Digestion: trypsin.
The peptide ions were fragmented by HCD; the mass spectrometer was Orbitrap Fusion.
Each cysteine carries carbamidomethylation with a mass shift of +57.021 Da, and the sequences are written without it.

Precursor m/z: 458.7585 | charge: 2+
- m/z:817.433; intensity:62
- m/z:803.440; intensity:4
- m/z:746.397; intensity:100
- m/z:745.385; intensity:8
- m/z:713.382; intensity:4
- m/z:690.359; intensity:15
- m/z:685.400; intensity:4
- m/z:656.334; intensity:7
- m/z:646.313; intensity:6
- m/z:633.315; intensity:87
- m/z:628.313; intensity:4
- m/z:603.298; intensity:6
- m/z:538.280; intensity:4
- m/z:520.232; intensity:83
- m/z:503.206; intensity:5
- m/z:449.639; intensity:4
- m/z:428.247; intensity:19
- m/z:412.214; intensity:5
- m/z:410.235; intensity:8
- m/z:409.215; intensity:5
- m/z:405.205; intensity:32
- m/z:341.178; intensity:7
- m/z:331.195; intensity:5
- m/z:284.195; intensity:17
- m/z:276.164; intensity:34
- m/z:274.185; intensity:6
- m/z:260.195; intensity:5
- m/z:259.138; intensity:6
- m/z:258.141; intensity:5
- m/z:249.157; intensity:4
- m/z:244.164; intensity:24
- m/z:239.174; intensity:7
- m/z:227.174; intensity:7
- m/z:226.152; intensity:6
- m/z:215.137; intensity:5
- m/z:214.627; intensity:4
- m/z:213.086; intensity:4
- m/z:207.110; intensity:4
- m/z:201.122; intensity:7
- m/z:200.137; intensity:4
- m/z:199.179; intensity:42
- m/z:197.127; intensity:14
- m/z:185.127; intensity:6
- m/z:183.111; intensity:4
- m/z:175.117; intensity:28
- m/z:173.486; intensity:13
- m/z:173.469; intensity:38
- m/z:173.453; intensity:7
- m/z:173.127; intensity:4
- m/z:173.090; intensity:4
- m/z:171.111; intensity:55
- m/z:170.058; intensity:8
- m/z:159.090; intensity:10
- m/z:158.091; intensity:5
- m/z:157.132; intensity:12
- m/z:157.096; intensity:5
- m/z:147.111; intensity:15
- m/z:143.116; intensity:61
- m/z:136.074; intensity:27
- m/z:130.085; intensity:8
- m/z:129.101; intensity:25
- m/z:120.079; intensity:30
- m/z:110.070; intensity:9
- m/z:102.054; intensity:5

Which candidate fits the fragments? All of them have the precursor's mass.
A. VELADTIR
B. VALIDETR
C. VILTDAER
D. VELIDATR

Candidate B. Matched b and y ions by option: 2 for A, 9 for B, 2 for C and 3 for D.

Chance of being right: 0.99
Explained peaks: 102.054 = immonium E | 143.116 = a2 | 157.132 = internal AL-28 | 158.091 = y1-17 | 171.111 = b2 | 175.117 = y1 | 185.127 = internal AL | 199.179 = internal LI-28 | 227.174 = internal LI | 259.138 = y2-17 | 276.164 = y2 | 284.195 = b3 | 405.205 = y3 | 503.206 = y4-17 | 520.232 = y4 | 633.315 = y5 | 746.397 = y6 | 817.433 = y7